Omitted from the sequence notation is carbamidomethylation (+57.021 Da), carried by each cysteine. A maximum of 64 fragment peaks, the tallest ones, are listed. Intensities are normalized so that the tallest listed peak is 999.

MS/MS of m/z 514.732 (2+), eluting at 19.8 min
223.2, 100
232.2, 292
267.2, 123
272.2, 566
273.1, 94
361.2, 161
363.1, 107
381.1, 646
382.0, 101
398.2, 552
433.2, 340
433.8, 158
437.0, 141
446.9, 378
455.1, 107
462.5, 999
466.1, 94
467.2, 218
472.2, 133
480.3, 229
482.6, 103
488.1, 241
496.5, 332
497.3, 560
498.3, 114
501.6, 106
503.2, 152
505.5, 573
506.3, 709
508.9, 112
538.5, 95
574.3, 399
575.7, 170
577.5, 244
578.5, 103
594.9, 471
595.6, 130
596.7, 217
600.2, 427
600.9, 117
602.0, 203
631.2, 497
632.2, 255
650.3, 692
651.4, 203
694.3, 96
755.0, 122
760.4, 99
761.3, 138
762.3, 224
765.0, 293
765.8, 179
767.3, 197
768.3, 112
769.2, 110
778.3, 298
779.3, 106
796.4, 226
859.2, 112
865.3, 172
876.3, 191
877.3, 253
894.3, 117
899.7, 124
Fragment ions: 267.2 y2, 361.2 b3-18, 398.2 y3, 433.2 y7^2+, 505.5 precursor-18^2+, 631.2 b5, 632.2 b5 isotope, 650.3 y5, 651.4 y5 isotope, 761.3 y6-17, 762.3 b6, 778.3 y6, 779.3 y6 isotope, 865.3 y7, 876.3 b7
Assignment: YSQHDMNK(+6) 99%
PTMs: a heavy SILAC label on K8
Chemical formula: C36[13C]6H63N13O15S
Matched intensity: 28%
Bond coverage: 6 of 7
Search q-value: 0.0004
Organism: Mus musculus
Observed mass: 1027.449 Da
Residues whose order the peaks leave open: H4-D5

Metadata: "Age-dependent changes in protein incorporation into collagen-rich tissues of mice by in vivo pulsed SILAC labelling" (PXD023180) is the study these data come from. Organism: Mus musculus. Recorded for this sample: treatment: pulsed SILAC heavy lysine diet. The protease here was trypsin. Fragmentation | CID. MS2 resolution: low (0.5 m/z tolerance).